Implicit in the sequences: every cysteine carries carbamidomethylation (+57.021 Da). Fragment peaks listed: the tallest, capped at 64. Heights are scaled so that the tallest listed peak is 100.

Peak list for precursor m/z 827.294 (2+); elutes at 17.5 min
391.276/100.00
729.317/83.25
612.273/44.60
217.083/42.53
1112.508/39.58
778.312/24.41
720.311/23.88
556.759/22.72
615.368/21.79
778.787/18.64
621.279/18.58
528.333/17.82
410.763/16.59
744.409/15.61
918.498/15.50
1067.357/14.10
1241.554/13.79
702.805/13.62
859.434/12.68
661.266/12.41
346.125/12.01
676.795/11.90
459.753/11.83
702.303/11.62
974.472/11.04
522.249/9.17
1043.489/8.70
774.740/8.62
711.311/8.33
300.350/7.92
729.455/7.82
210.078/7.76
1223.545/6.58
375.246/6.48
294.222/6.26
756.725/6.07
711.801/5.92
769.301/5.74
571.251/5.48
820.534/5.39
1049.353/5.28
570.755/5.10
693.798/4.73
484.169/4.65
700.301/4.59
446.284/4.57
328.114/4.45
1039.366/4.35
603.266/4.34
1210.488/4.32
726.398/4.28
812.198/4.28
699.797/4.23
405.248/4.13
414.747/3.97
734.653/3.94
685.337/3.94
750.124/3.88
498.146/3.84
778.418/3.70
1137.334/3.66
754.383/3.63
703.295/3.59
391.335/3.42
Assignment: SEES[Phospho]S[Phospho]DDESHPLR[Label:13C(6)]
ID confidence: high
Competing matches: none found
PTMs: phosphorylation on S4, phosphorylation on S5 and a heavy SILAC label on R13; Elemental formula: C52[13C]6H92N18O34P2; Bond coverage: 9 of 12; Source protein: Exonuclease 1 (EXO1, Q9UQ84); Species: Homo sapiens; Measured neutral mass: 1652.573 Da
Explained peaks: 217.083: b2 | 294.222: y2 | 328.114: b3-H2O | 346.125: b3 | 391.276: y3 | 522.249: y9-H3PO4 2+ | 528.333: y4 | 615.368: y5 | 726.398: y6-H2O | 744.409: y6 | 778.312: prec-H3PO4 2+ | 812.198: b7-H3PO4 | 859.434: y7 | 974.472: y8 | 1043.489: y9-H3PO4 | 1210.488: y10-H3PO4

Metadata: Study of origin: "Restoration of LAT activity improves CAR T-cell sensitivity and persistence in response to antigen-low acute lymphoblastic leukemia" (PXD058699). The sample originates from Homo sapiens. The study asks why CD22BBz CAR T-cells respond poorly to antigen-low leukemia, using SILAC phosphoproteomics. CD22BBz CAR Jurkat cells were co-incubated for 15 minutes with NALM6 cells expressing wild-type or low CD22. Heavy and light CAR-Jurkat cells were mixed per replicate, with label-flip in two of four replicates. Conditions of this sample: strain: Jurkat (CD22BBz CAR clone) co-incubated with NALM6; material: cells; time: 15 min co-incubation; extract: phosphopeptides (TiO2 and Fe-NTA enrichment); fraction: high pH fraction 6. The digesting enzyme was trypsin. Instrument and fragmentation method: Q Exactive HF-X, HCD.